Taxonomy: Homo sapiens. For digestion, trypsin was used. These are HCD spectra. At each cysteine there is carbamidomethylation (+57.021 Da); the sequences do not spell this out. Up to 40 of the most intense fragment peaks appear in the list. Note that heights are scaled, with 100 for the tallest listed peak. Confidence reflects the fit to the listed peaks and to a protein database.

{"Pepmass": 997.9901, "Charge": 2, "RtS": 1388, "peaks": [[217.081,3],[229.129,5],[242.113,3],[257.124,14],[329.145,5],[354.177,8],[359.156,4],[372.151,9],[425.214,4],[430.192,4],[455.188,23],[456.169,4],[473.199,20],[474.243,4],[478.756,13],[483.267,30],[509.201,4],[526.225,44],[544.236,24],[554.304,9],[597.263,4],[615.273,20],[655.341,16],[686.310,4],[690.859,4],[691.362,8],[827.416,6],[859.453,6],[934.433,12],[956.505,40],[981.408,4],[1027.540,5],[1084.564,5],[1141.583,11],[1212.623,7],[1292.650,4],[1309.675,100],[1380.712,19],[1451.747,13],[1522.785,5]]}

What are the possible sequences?
* [Carbamyl]-GGVDTAAAPAGGAPPAHAPGPGR | 0.99

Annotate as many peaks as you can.
217.081 -> internal DT, 229.129 -> a3, 257.124 -> b3, 354.177 -> internal PAGGA, 359.156 -> internal DTAA, 372.151 -> b4, 455.188 -> b5-H2O, 473.199 -> b5, 474.243 -> internal PPAHA, 483.267 -> y5, 526.225 -> b6-H2O, 544.236 -> b6, 554.304 -> y6, 597.263 -> b7-H2O, 615.273 -> b7, 655.341 -> y15++, 686.310 -> b8, 690.859 -> y16++, 691.362 -> y7, 859.453 -> y9, 956.505 -> y10, 1027.540 -> y11, 1084.564 -> y12, 1141.583 -> y13, 1212.623 -> y14, 1292.650 -> y15-NH3, 1309.675 -> y15, 1380.712 -> y16, 1451.747 -> y17, 1522.785 -> y18

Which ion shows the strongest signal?
Ion: y15. m/z: 1309.675. Corresponds to the last 15 residues (PAGGAPPAHAPGPGR), charge 1+.